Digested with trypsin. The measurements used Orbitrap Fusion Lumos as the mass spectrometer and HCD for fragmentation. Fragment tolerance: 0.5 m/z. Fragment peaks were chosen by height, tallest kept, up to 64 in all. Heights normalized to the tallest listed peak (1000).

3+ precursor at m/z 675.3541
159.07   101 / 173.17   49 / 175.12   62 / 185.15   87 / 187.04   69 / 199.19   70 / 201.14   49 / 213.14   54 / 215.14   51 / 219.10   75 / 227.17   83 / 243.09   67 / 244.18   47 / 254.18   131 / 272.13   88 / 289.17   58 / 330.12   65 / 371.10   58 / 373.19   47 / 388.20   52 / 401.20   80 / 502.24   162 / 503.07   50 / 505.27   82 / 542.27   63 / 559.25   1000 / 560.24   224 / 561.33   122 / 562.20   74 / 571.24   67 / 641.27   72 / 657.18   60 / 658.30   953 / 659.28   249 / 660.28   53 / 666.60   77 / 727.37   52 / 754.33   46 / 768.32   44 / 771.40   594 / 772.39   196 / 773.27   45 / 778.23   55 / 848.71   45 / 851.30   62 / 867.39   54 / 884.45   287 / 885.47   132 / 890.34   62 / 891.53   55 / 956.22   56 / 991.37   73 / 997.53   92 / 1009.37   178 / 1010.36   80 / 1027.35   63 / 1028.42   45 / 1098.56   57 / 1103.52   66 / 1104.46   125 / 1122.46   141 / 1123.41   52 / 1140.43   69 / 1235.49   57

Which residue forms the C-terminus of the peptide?
R, arginine.

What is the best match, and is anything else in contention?
ASIESTSSYTLLIVGNVNR 90%

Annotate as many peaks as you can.
159.07 is b2, 175.12 is y1, 254.18 is b3-H2O, 272.13 is b3, 289.17 is y2, 388.20 is y3, 401.20 is b4, 502.24 is y4, 503.07 is y4 isotope, 505.27 is b10-H2O++, 542.27 is y5-NH3, 559.25 is y5, 560.24 is y5 isotope, 641.27 is y6-NH3, 658.30 is y6, 659.28 is y6 isotope, 771.40 is y7, 772.39 is y7 isotope, 884.45 is y8, 885.47 is y8 isotope, 997.53 is y9, 1009.37 is b10-H2O, 1010.36 is b10-H2O isotope, 1027.35 is b10, 1028.42 is b10 isotope, 1098.56 is y10, 1122.46 is b11-H2O, 1123.41 is b11-H2O isotope, 1140.43 is b11